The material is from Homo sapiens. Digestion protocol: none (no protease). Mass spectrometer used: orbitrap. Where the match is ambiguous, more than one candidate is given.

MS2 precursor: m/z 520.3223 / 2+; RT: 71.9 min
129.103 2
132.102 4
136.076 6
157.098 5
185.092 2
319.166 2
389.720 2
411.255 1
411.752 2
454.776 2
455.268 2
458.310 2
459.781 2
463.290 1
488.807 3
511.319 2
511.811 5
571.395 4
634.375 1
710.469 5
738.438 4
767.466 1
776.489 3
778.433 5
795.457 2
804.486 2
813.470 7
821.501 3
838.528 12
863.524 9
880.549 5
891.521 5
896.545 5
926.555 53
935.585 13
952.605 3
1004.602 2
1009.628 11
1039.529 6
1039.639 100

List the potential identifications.
SPQRLRGLL
Match probability: 0.99

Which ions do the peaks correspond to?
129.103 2 n/a
132.102 4 y(1)
136.076 6 n/a
157.098 5 a(2)
185.092 2 b(2)
319.166 2 n/a
389.720 2 b(7)-NH3^2
411.255 1 n/a
411.752 2 n/a
454.776 2 b(8)^2
455.268 2 n/a
458.310 2 y(4)
459.781 2 n/a
463.290 1 n/a
488.807 3 n/a
511.319 2 p-H2O^2
511.811 5 p-NH3^2
571.395 4 y(5)
634.375 1 n/a
710.469 5 y(6)-NH3
738.438 4 b(6)
767.466 1 a(7)
776.489 3 n/a
778.433 5 b(7)-NH3
795.457 2 b(7)
804.486 2 n/a
813.470 7 n/a
821.501 3 n/a
838.528 12 y(7)-NH3
863.524 9 n/a
880.549 5 n/a
891.521 5 b(8)-NH3
896.545 5 n/a
926.555 53 n/a
935.585 13 y(8)-NH3
952.605 3 y(8)
1004.602 2 n/a
1009.628 11 n/a
1039.529 6 n/a
1039.639 100 p

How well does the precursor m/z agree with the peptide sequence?
The calculated value is m/z 520.3222, and the resulting error is +0.2 ppm.

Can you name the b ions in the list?
b2, b6, b7 and b8.